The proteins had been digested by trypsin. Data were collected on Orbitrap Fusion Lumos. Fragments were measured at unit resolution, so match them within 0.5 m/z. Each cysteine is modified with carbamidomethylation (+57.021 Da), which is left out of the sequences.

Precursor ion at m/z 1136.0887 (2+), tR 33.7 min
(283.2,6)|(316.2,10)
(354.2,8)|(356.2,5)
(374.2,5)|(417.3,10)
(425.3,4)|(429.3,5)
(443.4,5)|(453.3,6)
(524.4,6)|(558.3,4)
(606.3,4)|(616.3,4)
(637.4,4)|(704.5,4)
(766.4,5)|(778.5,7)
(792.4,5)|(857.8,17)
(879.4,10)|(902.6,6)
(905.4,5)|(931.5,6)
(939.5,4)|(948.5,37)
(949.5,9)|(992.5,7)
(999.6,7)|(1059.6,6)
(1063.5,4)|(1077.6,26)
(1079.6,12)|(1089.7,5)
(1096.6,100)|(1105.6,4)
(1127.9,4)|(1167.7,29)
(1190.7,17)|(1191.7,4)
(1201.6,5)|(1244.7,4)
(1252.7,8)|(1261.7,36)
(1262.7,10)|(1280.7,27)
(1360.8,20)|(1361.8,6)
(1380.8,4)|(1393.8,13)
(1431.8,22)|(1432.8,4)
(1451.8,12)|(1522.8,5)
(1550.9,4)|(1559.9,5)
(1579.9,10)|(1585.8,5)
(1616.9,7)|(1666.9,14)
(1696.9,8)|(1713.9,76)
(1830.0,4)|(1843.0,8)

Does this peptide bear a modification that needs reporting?
No, none.

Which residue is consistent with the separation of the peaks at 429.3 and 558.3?
The separation is 129.0, consistent with glutamate (E) at residue mass 129.0.

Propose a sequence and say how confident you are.
SVELEPGQAVAIEPFATDGRGK (0.99)

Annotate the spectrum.
y4 at 417.3; y7 at 704.5; y9 at 948.5; y10 at 1077.6; y11 at 1190.7; y12 at 1261.7; y13 at 1360.8; y14 at 1431.8; y15 at 1559.9; y16 at 1616.9; y17 at 1713.9; y17^2 at 857.8; y18 at 1843.0; b3 at 316.2; b4 at 429.3; b5 at 558.3; y6-NH3 at 616.3; y9-NH3 at 931.5; y10-H2O at 1059.6; y12-NH3 at 1244.7; y17-NH3 at 1696.9; b6-H2O at 637.4; b10-H2O at 992.5; b11-H2O at 1063.5; b15-NH3 at 1550.9; y9 13C at 949.5; y11 13C at 1191.7; y12 13C at 1262.7; y13 13C at 1361.8; y14 13C at 1432.8